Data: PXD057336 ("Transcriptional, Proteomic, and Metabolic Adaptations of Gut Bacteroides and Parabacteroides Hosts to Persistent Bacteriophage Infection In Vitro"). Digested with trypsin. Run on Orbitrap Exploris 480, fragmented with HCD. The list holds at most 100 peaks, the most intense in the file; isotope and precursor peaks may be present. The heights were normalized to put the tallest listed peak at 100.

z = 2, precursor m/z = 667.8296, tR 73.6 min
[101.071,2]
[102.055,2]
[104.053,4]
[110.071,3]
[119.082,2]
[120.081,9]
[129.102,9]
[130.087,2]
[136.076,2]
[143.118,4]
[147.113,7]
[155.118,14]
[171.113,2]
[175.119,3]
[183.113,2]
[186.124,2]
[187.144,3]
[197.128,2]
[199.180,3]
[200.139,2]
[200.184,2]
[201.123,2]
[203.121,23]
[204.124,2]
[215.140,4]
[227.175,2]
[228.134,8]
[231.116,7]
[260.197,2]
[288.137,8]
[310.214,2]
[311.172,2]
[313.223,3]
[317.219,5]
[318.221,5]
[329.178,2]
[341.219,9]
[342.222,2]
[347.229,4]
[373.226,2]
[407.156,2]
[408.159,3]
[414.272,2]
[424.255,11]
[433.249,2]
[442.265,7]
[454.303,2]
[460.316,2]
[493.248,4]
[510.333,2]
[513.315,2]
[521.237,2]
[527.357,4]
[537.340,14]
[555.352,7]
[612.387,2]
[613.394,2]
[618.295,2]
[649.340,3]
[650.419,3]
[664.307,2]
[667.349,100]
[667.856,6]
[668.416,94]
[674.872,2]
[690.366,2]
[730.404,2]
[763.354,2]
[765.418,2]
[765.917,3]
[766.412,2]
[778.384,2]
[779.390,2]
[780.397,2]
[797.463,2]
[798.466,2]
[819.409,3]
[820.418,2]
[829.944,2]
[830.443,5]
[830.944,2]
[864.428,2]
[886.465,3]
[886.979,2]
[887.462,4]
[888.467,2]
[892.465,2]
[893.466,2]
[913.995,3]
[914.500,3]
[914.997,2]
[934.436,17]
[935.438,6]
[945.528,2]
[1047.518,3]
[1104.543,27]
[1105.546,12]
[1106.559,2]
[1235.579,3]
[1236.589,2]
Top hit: VMGIDEDDISIK (confidence 99%)
Mass error: +0.8 ppm | Matched intensity: 26% | From protein: 2-C-methyl-D-erythritol 2,4-cyclodiphosphate synthase (ispF, A0A4Q5HC06) | Residues the ladder does not order: none
Annotation: 1104.543 y10; 203.121 a2; 934.436 y8; 1105.546 y10 13C; 129.102 y1-H2O; 288.137 b3; 231.116 b2; 147.113 y1; 935.438 y8 13C; 104.053 imm. M; 347.229 y3; 1047.518 y9; 819.409 y7; 1235.579 y11; 690.366 y6; 260.197 y2; 130.087 y1-NH3; 102.055 imm. E; 1106.559 y10 13C2; 460.316 y4; 618.295 y11++; 1236.589 y11 13C; 204.124 a2 13C; 820.418 y7 13C